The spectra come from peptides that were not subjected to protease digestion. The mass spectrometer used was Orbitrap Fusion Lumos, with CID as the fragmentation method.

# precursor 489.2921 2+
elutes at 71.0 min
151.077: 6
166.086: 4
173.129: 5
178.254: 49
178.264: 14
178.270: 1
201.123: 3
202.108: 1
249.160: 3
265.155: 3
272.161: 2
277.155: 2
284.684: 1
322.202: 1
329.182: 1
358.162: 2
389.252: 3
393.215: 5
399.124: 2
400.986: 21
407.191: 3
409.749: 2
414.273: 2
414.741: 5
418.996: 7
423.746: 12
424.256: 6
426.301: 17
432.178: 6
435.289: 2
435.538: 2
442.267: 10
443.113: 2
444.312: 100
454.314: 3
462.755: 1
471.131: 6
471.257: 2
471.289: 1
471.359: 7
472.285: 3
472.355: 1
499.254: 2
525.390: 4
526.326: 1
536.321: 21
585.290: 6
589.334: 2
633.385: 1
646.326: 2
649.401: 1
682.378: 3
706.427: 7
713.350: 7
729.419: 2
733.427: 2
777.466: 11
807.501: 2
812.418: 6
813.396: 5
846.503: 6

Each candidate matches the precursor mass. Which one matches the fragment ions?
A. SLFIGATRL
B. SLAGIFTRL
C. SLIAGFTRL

SLAGIFTRL, choice B. Number of matched b and y ions: 5 for A, 11 for B and 7 for C.

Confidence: very strong
Ions assigned:
y4: 536.321
b8++: 423.746
y7: 777.466
b5: 442.267
y6: 706.427
b5-H2O: 424.256
b8-H2O++: 414.741
a2: 173.129
y3: 389.252
b2: 201.123
b3: 272.161
a5: 414.273
b6: 589.334
b4: 329.182
y5: 649.401
Looks chimeric with: DEIQVQVF [z=2] - y1 166.086, y2 265.155, b3 358.162, y3 393.215, b5 585.290, b6 713.350, y6 733.427, b7 812.418